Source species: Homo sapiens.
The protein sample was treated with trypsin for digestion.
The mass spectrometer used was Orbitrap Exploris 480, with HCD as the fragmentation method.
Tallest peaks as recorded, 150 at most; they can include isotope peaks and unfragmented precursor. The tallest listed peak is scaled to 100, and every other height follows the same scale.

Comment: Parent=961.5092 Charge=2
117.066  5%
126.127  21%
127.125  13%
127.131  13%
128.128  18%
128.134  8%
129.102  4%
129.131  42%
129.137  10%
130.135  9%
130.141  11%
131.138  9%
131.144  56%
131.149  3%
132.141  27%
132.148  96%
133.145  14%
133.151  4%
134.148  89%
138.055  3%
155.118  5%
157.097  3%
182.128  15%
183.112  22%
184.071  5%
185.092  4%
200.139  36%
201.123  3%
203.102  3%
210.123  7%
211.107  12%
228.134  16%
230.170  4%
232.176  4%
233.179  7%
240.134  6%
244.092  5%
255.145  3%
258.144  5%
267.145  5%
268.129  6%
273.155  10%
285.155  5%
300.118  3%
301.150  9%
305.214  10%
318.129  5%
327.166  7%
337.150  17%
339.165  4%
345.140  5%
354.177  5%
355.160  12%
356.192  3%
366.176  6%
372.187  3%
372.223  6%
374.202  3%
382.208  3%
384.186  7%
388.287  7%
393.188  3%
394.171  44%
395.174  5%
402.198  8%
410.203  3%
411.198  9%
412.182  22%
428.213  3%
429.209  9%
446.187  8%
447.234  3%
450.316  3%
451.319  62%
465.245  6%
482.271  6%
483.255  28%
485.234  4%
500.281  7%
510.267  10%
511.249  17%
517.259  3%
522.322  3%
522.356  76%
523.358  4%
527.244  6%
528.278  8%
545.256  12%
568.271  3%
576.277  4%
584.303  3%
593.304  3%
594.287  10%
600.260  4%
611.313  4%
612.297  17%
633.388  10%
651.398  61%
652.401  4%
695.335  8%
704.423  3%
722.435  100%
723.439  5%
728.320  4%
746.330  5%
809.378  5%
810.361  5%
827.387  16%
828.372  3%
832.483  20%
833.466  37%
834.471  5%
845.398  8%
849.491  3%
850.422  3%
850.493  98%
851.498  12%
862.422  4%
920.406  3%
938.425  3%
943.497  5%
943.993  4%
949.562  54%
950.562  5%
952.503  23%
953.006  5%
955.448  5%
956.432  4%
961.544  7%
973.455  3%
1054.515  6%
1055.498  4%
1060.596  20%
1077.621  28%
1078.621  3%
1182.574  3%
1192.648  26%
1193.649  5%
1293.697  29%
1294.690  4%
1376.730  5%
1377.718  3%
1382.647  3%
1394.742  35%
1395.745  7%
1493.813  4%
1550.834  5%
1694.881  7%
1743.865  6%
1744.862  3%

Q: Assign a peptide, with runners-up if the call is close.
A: QVGSGVTTDQVQAEAK(+304.21)
Estimated confidence: 0.99

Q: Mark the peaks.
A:
451.319  y1
522.356  y2
651.398  y3
722.435  y4
850.493  y5
949.562  y6
1077.621  y7
1192.648  y8
1293.697  y9
1394.742  y10
1493.813  y11
1550.834  y12
1694.881  y14
228.134  b2
285.155  b3
372.187  b4
429.209  b5
528.278  b6
845.398  b9
973.455  b10
633.388  y3-H2O
704.423  y4-H2O
832.483  y5-H2O
833.466  y5-NH3
1060.596  y7-NH3
1376.730  y10-H2O
210.123  b2-H2O
211.107  b2-NH3
267.145  b3-H2O
268.129  b3-NH3
354.177  b4-H2O
355.160  b4-NH3
411.198  b5-H2O
412.182  b5-NH3
510.267  b6-H2O
511.249  b6-NH3
611.313  b7-H2O
612.297  b7-NH3
827.387  b9-H2O
828.372  b9-NH3
955.448  b10-H2O
956.432  b10-NH3
1054.515  b11-H2O
1055.498  b11-NH3
1182.574  b12-H2O
1382.647  b14-H2O
200.139  a2
500.281  a6
952.503  precursor-H2O++
129.102  int VG-CO
157.097  int VG
183.112  int VT-H2O
185.092  int TT-H2O
201.123  int VT
203.102  int TT
240.134  int GVT-H2O
244.092  int DQ
258.144  int GVT
300.118  int TTD-H2O
301.150  int VGSG
318.129  int TTD
345.140  int TDQ
356.192  int QVQ
428.213  int VQAE
446.187  int TTDQ
305.214  intact tag
126.127  tag reporter
127.125  tag reporter
127.131  tag reporter
128.128  tag reporter
128.134  tag reporter
129.131  tag reporter
129.137  tag reporter
130.135  tag reporter
130.141  tag reporter
131.138  tag reporter
131.144  tag reporter
131.149  tag reporter
132.141  tag reporter
132.148  tag reporter
133.145  tag reporter
133.151  tag reporter
134.148  tag reporter
523.358  y2 M+1
652.401  y3 M+1
723.439  y4 M+1
834.471  y5-NH3 M+1
851.498  y5 M+1
950.562  y6 M+1
953.006  precursor-H2O++ M+1
1078.621  y7 M+1
1193.649  y8 M+1
1294.690  y9 M+1
1395.745  y10 M+1

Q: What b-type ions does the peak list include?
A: b2, b3, b4, b5, b6, b9 and b10.

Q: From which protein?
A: Immunoglobulin heavy constant mu (IGHM, P01871), residues 154 to 169 (shared; other genes: 1).

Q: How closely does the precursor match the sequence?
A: Expected m/z 961.5111; deviation -2.0 ppm.